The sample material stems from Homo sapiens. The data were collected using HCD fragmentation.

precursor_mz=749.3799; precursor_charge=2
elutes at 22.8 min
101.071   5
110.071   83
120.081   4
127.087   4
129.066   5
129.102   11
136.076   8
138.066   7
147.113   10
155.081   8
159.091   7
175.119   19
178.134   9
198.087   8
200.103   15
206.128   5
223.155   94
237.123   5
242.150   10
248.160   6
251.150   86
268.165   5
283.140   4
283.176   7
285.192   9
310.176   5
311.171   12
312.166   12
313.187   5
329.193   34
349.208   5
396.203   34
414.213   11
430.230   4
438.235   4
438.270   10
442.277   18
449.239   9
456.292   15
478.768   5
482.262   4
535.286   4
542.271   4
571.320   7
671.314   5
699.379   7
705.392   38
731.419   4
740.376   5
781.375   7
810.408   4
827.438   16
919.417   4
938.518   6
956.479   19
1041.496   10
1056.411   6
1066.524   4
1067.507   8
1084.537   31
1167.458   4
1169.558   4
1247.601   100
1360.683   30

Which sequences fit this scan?
HLYQEQQELPGR 99%

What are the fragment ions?
175.119 (y1) | 329.193 (y3) | 442.277 (y4) | 571.320 (y5) | 699.379 (y6) | 827.438 (y7) | 956.479 (y8) | 1084.537 (y9) | 1247.601 (y10) | 1360.683 (y11) | 251.150 (b2) | 414.213 (b3) | 542.271 (b4) | 671.314 (b5) | 1169.558 (b9) | 312.166 (y3-NH3) | 810.408 (y7-NH3) | 1066.524 (y9-H2O) | 1067.507 (y9-NH3) | 396.203 (b3-H2O) | 223.155 (a2) | 740.376 (p-H2O²⁺) | 127.087 (PG-CO internal) | 155.081 (PG internal) | 268.165 (LPG internal) | 101.071 (imm(Q)) | 110.071 (imm(H)) | 136.076 (imm(Y))

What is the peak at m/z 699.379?
The signal at m/z 699.379 is annotated y6: the last 6 residues (QELPGR), charge 1+.

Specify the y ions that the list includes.
y1, y3, y4, y5, y6, y7, y8, y9, y10 and y11.

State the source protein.
Butyrophilin-like protein 9 (BTNL9, Q6UXG8), residues 84 to 95.

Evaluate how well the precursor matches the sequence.
The calculated m/z is 749.3759, so the error is +5.4 ppm.